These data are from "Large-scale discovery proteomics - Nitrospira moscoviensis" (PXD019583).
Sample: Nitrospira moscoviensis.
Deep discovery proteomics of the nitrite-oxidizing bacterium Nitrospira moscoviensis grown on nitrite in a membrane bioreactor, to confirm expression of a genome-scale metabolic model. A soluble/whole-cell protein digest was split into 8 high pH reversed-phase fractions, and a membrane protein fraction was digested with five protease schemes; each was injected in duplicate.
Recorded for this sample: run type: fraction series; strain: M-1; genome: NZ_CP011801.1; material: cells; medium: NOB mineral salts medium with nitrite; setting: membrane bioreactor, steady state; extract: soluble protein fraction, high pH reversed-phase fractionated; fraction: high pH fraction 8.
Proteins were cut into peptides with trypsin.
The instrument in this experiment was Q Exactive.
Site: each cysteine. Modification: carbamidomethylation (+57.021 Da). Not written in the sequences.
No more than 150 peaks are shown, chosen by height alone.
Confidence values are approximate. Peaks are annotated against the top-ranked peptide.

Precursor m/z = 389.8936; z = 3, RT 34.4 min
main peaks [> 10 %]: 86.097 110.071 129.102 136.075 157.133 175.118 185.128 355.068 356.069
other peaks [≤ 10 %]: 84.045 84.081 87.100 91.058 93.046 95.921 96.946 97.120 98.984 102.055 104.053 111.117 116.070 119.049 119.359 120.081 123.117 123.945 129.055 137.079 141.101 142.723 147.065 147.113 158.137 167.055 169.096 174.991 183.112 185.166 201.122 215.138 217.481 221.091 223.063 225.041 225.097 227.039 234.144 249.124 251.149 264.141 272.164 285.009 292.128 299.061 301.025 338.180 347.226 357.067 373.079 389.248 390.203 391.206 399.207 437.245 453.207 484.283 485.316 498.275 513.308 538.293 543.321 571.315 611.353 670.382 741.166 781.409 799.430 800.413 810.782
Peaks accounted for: {"84.045": "immonium E-18", "84.081": "immonium K-17", "86.097": "immonium L/I", "87.100": "immonium L/I iso1", "102.055": "immonium E", "110.071": "immonium H", "129.102": "y1-18", "147.113": "y1", "157.133": "a2", "158.137": "a2 iso1", "183.112": "internal LS-18", "185.128": "b2", "201.122": "internal LS", "225.097": "internal SH", "234.144": "y2", "251.149": "internal HL", "338.180": "internal SHL", "347.226": "y3", "437.245": "internal VSHL", "453.207": "internal EVSH", "484.283": "y4", "571.315": "y5", "670.382": "y6", "781.409": "y7-18", "799.430": "y7"}
Top hit: AIAIEVSHLSK (secure, 99%)
Mods: none
Molecular formula: C52H90N14O16
Mass error: -5.9 ppm
Share of listed intensity explained: 51%
Organism: Nitrospira moscoviensis
Order not shown by the fragments: A1-I2, A3-I4